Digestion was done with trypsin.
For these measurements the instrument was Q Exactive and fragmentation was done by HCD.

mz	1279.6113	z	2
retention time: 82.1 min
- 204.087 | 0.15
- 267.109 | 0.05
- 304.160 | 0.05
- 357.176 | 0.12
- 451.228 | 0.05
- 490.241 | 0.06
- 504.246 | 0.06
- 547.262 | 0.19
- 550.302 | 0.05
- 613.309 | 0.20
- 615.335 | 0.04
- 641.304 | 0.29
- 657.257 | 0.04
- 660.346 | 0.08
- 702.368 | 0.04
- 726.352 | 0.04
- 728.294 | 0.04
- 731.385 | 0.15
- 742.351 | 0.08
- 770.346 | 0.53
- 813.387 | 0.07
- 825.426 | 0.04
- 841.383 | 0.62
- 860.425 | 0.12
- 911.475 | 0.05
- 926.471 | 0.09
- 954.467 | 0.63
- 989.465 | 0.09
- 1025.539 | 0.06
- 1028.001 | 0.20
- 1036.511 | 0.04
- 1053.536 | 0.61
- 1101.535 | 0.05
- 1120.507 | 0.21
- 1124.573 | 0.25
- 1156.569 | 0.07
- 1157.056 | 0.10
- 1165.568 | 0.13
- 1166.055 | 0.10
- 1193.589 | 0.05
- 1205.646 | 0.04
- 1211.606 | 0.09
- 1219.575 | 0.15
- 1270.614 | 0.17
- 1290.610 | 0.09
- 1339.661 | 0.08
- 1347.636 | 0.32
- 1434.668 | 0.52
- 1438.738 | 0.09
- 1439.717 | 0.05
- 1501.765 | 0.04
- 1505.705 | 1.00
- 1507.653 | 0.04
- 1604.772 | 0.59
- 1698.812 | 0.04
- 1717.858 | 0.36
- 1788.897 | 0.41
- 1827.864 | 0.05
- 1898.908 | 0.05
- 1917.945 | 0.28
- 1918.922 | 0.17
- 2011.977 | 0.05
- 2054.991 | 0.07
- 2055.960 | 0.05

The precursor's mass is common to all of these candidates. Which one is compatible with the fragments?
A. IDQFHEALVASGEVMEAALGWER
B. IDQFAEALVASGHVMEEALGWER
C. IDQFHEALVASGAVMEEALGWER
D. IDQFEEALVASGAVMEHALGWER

Answer: C, IDQFHEALVASGAVMEEALGWER. The b and y ion matches total 29 for A, 21 for B, 36 for C and 14 for D.

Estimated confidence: 90%
Annotated peaks: 267.109 -> internal-HE, 304.160 -> y2, 357.176 -> b3, 451.228 -> internal-HEAL, 490.241 -> y3, 504.246 -> b4, 547.262 -> y4, 613.309 -> a5, 641.304 -> b5, 660.346 -> y5, 731.385 -> y6, 742.351 -> a6, 770.346 -> b6, 813.387 -> a7, 841.383 -> b7, 860.425 -> y7, 926.471 -> a8, 954.467 -> b8, 989.465 -> y8, 1025.539 -> a9, 1028.001 -> y19^2, 1036.511 -> b9-NH3, 1053.536 -> b9, 1101.535 -> y20^2, 1120.507 -> y9, 1124.573 -> b10, 1156.569 -> y21-H2O^2, 1157.056 -> y21-NH3^2, 1165.568 -> y21^2, 1193.589 -> b11-H2O, 1211.606 -> b11, 1219.575 -> y10, 1270.614 -> parent-H2O^2, 1290.610 -> y11, 1339.661 -> b13, 1347.636 -> y12, 1434.668 -> y13, 1438.738 -> b14, 1505.705 -> y14, 1604.772 -> y15, 1698.812 -> b16, 1717.858 -> y16, 1788.897 -> y17, 1827.864 -> b17, 1898.908 -> b18, 1917.945 -> y18, 2011.977 -> b19, 2054.991 -> y19